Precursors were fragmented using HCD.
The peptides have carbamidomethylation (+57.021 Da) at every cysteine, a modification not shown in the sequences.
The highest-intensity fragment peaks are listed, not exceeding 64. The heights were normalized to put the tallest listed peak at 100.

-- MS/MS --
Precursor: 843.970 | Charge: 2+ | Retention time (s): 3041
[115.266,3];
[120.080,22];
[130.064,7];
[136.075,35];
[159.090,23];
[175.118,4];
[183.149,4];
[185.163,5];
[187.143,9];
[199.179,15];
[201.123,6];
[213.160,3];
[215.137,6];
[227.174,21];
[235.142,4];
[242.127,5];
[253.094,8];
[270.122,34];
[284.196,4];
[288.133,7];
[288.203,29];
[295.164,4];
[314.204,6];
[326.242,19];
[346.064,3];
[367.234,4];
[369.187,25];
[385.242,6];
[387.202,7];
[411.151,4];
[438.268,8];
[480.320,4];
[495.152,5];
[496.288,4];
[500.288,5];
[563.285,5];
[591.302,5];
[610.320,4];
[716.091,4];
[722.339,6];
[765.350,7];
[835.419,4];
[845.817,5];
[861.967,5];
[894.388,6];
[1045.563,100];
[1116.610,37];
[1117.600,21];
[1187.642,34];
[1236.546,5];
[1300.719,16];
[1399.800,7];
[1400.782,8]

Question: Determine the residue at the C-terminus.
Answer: R, arginine.

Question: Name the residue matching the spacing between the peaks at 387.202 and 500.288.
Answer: Observed 113.086, residue mass 113.084, matched to leucine or isoleucine (L/I).

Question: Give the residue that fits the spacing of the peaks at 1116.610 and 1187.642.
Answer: Between the peaks lies a gap of 71.032, matching alanine (A), for which the residue mass is 71.037.

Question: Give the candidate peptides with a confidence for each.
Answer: WTVLAAPLLMSTDLR
Confidence: 99%
Also possible: n/a

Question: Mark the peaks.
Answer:
1045.563 → y9
1116.610 → y10
270.122 → b2-H2O
1187.642 → y11
288.203 → y2
369.187 → b3-H2O
159.090 → imm(W)
227.174 → internal LL
1300.719 → y12
199.179 → internal LL-CO
1399.800 → y13
288.133 → b2
387.202 → b3
385.242 → internal TVLA
314.204 → internal TVL
722.339 → y6
201.123 → internal TV
591.302 → y5
500.288 → b4
185.163 → internal VL-CO
835.419 → y7
284.196 → internal VLA
175.118 → y1
213.160 → internal VL